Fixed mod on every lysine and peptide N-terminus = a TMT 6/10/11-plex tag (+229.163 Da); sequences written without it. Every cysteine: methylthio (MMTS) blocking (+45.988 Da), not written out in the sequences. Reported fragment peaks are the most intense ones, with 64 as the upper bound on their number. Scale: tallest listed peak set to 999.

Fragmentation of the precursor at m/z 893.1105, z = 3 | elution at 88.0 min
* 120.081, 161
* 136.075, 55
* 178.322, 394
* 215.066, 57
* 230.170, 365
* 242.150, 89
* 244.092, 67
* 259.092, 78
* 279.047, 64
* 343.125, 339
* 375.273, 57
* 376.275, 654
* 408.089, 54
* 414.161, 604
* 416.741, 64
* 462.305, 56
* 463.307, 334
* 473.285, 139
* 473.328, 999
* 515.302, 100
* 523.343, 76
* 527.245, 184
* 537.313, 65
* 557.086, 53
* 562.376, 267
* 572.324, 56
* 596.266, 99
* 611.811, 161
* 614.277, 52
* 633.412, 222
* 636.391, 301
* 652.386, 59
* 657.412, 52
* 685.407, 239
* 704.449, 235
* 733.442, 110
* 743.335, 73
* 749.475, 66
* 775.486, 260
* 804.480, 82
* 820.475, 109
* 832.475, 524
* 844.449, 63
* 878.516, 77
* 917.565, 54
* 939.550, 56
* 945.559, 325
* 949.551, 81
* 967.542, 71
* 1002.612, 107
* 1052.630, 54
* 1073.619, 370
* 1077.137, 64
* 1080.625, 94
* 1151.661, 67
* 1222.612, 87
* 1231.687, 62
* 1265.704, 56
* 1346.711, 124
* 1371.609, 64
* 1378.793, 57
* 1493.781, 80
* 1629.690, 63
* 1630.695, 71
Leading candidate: LGDGLFLQCCEEVAELYPK (99%)
Formula: C113[13C]8H191N23[15N]2O34S4 | Calculated monoisotopic mass: 2676.3077 Da | Matched intensity: 51% | Bond coverage: 15 of 18 | Species: Mus musculus | Measured neutral mass: 2676.310 Da
Matched peaks:
* 120.081, 161 (imm. F)
* 136.075, 55 (imm. Y)
* 178.322, 394 (unassigned)
* 215.066, 57 (unassigned)
* 230.170, 365 (intact tag)
* 242.150, 89 (LQ internal)
* 244.092, 67 (unassigned)
* 259.092, 78 (EE internal)
* 279.047, 64 (CE internal)
* 343.125, 339 (unassigned)
* 375.273, 57 (unassigned)
* 376.275, 654 (y_1)
* 408.089, 54 (CEE internal)
* 414.161, 604 (unassigned)
* 416.741, 64 (unassigned)
* 462.305, 56 (unassigned)
* 463.307, 334 (unassigned)
* 473.285, 139 (unassigned)
* 473.328, 999 (y_2)
* 515.302, 100 (b_3)
* 523.343, 76 (unassigned)
* 527.245, 184 (unassigned)
* 537.313, 65 (unassigned)
* 557.086, 53 (CCEE internal)
* 562.376, 267 (unassigned)
* 572.324, 56 (b_4)
* 596.266, 99 (unassigned)
* 611.811, 161 (unassigned)
* 614.277, 52 (unassigned)
* 633.412, 222 (unassigned)
* 636.391, 301 (y_3)
* 652.386, 59 (unassigned)
* 657.412, 52 (a_5)
* 685.407, 239 (b_5)
* 704.449, 235 (unassigned)
* 733.442, 110 (unassigned)
* 743.335, 73 (unassigned)
* 749.475, 66 (y_4)
* 775.486, 260 (unassigned)
* 804.480, 82 (a_6)
* 820.475, 109 (unassigned)
* 832.475, 524 (b_6)
* 844.449, 63 (unassigned)
* 878.516, 77 (y_5)
* 917.565, 54 (a_7)
* 939.550, 56 (unassigned)
* 945.559, 325 (b_7)
* 949.551, 81 (y_6)
* 967.542, 71 (unassigned)
* 1002.612, 107 (unassigned)
* 1052.630, 54 (unassigned)
* 1073.619, 370 (b_8)
* 1077.137, 64 (unassigned)
* 1080.625, 94 (unassigned)
* 1151.661, 67 (unassigned)
* 1222.612, 87 (b_9)
* 1231.687, 62 (unassigned)
* 1265.704, 56 (unassigned)
* 1346.711, 124 (unassigned)
* 1371.609, 64 (b_10)
* 1378.793, 57 (unassigned)
* 1493.781, 80 (unassigned)
* 1629.690, 63 (b_12)
* 1630.695, 71 (b_12 M+1)

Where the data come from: This sample is of Mus musculus origin. Sample conditions: strain: C57BL/6J; material: quadriceps muscle; extract: TiO2 phosphopeptide enrichment (acetyl-lysine flow-through); sex: female; mixed groups: young, aged, aged + Corylin, pooled reference. The proteins were cleaved with trypsin. Recorded on Orbitrap Fusion Lumos.